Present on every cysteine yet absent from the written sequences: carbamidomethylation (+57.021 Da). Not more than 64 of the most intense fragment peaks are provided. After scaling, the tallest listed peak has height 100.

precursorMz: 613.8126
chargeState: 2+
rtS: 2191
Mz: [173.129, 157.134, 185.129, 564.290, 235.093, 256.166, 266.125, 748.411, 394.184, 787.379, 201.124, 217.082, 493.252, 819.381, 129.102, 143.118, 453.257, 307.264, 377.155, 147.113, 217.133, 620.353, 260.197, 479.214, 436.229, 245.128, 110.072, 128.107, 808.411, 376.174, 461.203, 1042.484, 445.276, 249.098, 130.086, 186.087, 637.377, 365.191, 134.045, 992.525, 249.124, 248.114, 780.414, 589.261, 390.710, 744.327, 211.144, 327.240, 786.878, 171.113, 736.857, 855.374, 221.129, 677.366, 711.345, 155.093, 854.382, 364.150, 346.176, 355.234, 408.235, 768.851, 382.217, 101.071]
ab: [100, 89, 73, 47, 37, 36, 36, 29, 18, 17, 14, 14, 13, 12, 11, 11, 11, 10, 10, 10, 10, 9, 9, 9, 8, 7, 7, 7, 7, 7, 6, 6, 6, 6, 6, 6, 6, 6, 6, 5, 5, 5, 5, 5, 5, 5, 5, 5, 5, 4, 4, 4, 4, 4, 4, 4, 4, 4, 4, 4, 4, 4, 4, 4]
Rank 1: ALAVQHQPFTD - confident
Mods: none | Chemical formula: C55H83N15O17 | Calculated mass: 1225.6091 Da | Explained intensity: 57% | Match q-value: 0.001 | Observed mass: 1225.611 Da | Residues whose order the peaks leave open: A1-L2, P8-F9
Peak identities:
ion	m/z
y1+	134.045
y2+	235.093
y4+	479.214
y6+	744.327
b2+	185.129
b3+	256.166
b4+	355.234
b6+	620.353
b7+	748.411
b9+	992.525
y2-H2O+	217.082
y3-H2O+	364.150
y4-H2O+	461.203
y5-H2O+	589.261
y7-H2O+	854.382
a2+	157.134
a4+	327.240
int. AV-CO	143.118
int. AV	171.113
int. PF-CO	217.133
int. FT-CO	221.129
int. PF	245.128
int. FT	249.124
int. QH	266.125
int. PFT	346.176
int. VQH	365.191
int. QHQ	394.184
int. AVQH	436.229
int. VQHQ	493.252
imm Q	101.071
imm H	110.072

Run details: This sample is of Ixodes ricinus origin. Sample details: material: whole tick protein extract (pooled ticks). Enzyme used for proteolysis: trypsin. Precursors were fragmented using HCD; instrument: Q Exactive HF.